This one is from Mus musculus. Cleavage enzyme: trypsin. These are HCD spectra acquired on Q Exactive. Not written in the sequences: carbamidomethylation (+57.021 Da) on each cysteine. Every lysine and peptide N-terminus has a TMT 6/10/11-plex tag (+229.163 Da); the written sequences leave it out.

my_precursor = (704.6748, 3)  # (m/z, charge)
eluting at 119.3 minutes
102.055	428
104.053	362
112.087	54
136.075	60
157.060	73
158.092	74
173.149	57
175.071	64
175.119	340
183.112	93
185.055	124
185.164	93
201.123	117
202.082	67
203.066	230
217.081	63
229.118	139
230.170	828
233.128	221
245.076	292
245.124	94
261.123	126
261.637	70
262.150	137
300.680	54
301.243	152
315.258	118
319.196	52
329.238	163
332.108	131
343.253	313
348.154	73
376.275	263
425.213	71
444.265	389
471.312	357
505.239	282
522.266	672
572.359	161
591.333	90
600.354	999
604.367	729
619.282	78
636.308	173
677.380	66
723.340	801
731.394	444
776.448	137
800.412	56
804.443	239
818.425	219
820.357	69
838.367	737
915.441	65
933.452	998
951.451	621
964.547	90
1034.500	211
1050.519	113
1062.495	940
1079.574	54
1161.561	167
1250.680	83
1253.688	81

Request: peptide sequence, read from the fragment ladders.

A neutral mass of 2111.003 Da follows from the precursor at m/z 704.6748 with charge 3+.

For the y series, read from the C-terminus and start from water plus a proton (19.018):
y1 175.119: +156.101 = R
y2 262.150: +87.031 = S
y3 425.213: +163.063 = Y
y4 522.266: +97.053 = P
y5 636.308: +114.042 = N
y6 723.340: +87.032 = S
y7 838.367: +115.027 = D
y8 951.451: +113.084 = L/I
y9 1050.519: +99.068 = V
What remains between the final y ion and the whole peptide (MH+)? 1061.49 = unidentified residues

b fragments, read from the N-terminus, starting with one proton (1.007):
b1 343.253: +342.246 = L/I with the terminal +229.16
b2 471.312: +128.059 = Q
b3 600.354: +129.042 = E
b4 731.394: +131.040 = M
b5 818.425: +87.031 = S
b6 933.452: +115.027 = D
b7 1062.495: +129.043 = E
b8 1161.561: +99.066 = V

The peptide comes out as IQEMSDEVLDSNPYSR, calculated mass 2111.004 Da. Caveat: nothing in these steps tells L from I.

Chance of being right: 99%
Fragment assignments: {"E immonium": 102.055, "M immonium": 104.053, "R-NH3 immonium": 112.087, "Y immonium": 136.075, "y1-NH3": 158.092, "int(SD-CO)": 175.071, "y1": 175.119, "int(SD-H2O)": 185.055, "int(EV-CO)": 201.123, "int(SN)": 202.082, "int(SD)": 203.066, "int(DE-CO)": 217.081, "int(EV)": 229.118, "intact tag": 230.170, "int(PY-CO)": 233.128, "int(DE)": 245.076, "y2-NH3": 245.124, "int(PY)": 261.123, "y4++": 261.637, "y2": 262.150, "a1": 315.258, "int(SDE)": 332.108, "b1": 343.253, "int(PYS)": 348.154, "y3": 425.213, "b2": 471.312, "y4-NH3": 505.239, "y4": 522.266, "a3": 572.359, "b3": 600.354, "y5-NH3": 619.282, "y5": 636.308, "y6": 723.340, "b4": 731.394, "b5-H2O": 800.412, "b5": 818.425, "y7-H2O": 820.357, "y7": 838.367, "b6-H2O": 915.441, "b6": 933.452, "y8": 951.451, "a7": 1034.500, "y9": 1050.519, "b7": 1062.495, "b8": 1161.561}
Probably co-isolated: VDFNVPMK (2+, m/z 704.41): y1 376.275, b2 444.265, b3 591.333, y3 604.367, b5 804.443, y6 964.547, y7 1079.574